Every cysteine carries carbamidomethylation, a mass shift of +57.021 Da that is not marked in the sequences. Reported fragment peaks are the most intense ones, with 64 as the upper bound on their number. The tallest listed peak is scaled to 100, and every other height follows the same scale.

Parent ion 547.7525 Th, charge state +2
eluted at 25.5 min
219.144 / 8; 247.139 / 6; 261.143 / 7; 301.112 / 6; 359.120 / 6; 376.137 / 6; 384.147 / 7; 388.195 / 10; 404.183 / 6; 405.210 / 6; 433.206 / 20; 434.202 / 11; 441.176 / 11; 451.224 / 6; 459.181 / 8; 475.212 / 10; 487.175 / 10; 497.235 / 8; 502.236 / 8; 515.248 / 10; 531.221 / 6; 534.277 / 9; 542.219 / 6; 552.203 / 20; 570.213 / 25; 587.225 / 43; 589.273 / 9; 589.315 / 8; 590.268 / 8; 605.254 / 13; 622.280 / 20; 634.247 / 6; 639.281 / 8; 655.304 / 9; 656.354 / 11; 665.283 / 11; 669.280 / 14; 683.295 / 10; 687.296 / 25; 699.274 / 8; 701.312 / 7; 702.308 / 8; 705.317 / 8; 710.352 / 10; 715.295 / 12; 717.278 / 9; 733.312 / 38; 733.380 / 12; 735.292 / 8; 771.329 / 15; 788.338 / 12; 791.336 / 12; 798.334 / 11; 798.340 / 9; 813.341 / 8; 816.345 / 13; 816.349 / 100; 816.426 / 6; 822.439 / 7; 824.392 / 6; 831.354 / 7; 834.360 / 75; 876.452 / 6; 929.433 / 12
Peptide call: FVGEDGQTIE [98%]
Elemental formula: C47H71N11O19 | Precursor mass error: -2.1 ppm | Intensity explained: 37% | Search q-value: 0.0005 | Protein's organism: Caulobacter vibrioides
Peak annotations: y2 = 261.143 | internal-DGQ = 301.112 | internal-GEDG = 359.120 | a4 = 405.210 | b4 = 433.206 | b6 = 605.254 | a7 = 705.317 | b7-H2O = 715.295 | b7 = 733.312 | y7 = 791.336 | b8-H2O = 816.349 | b8 = 834.360 | b9-H2O = 929.433

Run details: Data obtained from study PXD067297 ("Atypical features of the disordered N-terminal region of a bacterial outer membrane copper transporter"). The sample comes from Caulobacter vibrioides NA1000. Recorded for this sample: strain: NA1000; medium: PYE. Protease: trypsin. The measurements were made on timsTOF Pro.